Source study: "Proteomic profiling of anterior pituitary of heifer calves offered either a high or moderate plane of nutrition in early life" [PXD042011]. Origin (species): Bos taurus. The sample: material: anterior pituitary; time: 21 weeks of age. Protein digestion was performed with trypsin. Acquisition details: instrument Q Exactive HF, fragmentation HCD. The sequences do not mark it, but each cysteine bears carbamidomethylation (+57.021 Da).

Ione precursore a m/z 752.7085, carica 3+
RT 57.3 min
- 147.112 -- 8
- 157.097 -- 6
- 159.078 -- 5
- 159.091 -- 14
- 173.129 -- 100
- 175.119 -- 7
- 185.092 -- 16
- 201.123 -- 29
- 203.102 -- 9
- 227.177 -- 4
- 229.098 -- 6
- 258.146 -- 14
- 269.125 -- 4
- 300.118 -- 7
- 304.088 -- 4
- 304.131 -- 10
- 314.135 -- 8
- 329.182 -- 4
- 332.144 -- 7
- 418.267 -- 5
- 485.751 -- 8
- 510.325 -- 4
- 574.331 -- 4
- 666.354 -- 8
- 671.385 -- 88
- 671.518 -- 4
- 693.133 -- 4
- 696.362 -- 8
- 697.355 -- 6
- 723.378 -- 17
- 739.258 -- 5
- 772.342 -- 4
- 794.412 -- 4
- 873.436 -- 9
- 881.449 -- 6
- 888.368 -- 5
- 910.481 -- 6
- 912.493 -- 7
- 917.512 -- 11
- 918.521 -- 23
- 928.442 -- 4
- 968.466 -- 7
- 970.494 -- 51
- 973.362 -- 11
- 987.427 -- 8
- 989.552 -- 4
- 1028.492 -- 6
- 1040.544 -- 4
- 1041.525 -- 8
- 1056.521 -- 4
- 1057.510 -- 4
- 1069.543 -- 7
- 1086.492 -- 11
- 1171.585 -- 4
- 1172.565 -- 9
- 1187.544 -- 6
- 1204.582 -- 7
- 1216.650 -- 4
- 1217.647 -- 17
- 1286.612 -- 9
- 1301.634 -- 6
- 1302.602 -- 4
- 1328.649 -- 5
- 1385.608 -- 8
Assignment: SIGASVEFHCVVPSDPGTQLR (prob. 99%)
Calculated monoisotopic mass: 2255.1005 Da | Matched intensity: 54% | Cleavages seen: 10 of 20 | Source protein: Basement membrane-specific heparan sulfate proteoglycan core protein (HSPG2, A0AAA9TDR0) | Location: 3422-3442
Interpreted peaks:
- 157.097: int PS-CO
- 159.078: int AS
- 173.129: a2+
- 175.119: y1+
- 185.092: int PS
- 201.123: b2+
- 258.146: b3+
- 300.118: int PSD
- 329.182: b4+
- 485.751: y9++
- 574.331: y5+
- 671.385: y6+
- 873.436: y8+
- 928.442: b9+
- 970.494: y9+
- 1028.492: y19++
- 1069.543: y10+
- 1187.544: b11+
- 1286.612: b12+
- 1328.649: y12+